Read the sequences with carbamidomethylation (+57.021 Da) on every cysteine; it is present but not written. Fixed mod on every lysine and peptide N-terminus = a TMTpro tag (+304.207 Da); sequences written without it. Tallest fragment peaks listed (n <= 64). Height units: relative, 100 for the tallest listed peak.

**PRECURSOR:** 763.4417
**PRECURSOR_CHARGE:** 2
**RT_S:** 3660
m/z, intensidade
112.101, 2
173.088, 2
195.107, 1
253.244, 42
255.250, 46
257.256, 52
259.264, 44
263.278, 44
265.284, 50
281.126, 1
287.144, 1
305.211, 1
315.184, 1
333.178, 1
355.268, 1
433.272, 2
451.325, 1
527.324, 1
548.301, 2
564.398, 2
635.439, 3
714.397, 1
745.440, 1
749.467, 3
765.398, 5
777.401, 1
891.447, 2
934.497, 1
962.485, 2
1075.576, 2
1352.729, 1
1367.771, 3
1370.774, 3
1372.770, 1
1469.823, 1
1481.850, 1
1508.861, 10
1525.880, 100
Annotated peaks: y1 +K at 451.325, y2 +L at 564.398, y3 +A at 635.439, b1 +Q at 433.272, b2 +D at 548.301, b4 +TQ at 777.401, b5 +N at 891.447, b6 +A at 962.485, b7 +L at 1075.576, prec at 1525.880, tag ion at 305.211
First choice: QDTQNALK - 90%
PTMs: only the fixed ones
Calculated mass: 1524.8757 Da
Error: -4.5 ppm
Backbone bonds with an ion: 6 of 7
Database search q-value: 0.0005
Precursor neutral mass: 1524.869 Da

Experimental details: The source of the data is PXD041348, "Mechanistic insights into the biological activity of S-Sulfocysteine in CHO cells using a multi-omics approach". In terms of species, the sample is from Cricetulus griseus. Sample details: run type: fraction series; strain: CHO-K1 GS; material: cells; extract: tryptic peptides, high pH reversed-phase fraction; fraction: fraction 2. The peptides result from digestion with trypsin. Recorded on timsTOF Pro.